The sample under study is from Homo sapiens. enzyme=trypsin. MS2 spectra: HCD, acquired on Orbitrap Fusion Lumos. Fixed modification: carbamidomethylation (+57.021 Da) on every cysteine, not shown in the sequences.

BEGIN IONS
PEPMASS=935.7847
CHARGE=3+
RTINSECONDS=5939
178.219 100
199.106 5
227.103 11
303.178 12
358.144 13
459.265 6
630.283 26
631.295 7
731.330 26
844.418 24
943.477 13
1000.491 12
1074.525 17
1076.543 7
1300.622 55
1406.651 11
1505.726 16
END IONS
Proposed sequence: AGMFVSK(gg)FFGGYVPEMVLTPDDQR - highly likely
Elemental formula: C127H189N31O37S2
Theoretical neutral mass: 2804.3302 Da
Precursor error: +0.7 ppm
Cleavages seen: 8 of 23
Source protein: Methionine--tRNA ligase, cytoplasmic (MARS1, P56192)
Residues: 657-680
Protein's organism: Homo sapiens
Stretches of unproven order: A1-Y12, P14-E15, P20-D22, Q23-R24
Assignments: {"199.106": "internal TP", "227.103": "internal PE", "303.178": "y2", "358.144": "internal PEM", "630.283": "y5", "731.330": "y6", "844.418": "y7", "943.477": "y8", "1074.525": "y9", "1300.622": "y11", "1406.651": "b12", "1505.726": "b13"}